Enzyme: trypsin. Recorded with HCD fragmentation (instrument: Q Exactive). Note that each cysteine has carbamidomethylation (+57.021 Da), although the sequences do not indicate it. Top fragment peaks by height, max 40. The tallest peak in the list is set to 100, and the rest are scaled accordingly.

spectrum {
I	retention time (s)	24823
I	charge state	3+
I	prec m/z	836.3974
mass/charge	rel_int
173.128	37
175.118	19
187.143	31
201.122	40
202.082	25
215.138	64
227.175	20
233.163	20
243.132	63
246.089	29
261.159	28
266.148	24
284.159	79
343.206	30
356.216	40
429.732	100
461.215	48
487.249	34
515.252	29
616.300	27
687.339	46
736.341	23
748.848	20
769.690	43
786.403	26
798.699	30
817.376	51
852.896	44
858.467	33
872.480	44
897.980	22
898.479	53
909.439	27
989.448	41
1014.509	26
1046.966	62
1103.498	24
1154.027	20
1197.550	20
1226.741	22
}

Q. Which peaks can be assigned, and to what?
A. a2 at 173.128, int TL-28 at 187.143, b2 at 201.122, int TL at 215.138, b3-18 at 284.159, y7^2+ at 429.732, y4 at 461.215, y8^2+ at 487.249, y12^2+ at 748.848, y19^3+ at 769.690, y20^3+ at 798.699, y13^2+ at 817.376, y14^2+ at 852.896, y7 at 858.467, y15^2+ at 909.439, y16^2+ at 989.448, y17^2+ at 1046.966, y18^2+ at 1103.498, y19^2+ at 1154.027, y20^2+ at 1197.550

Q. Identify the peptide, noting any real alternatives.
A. LSTLDCLAHNFFDDLRQPGCK
Confidence in the match: 0.99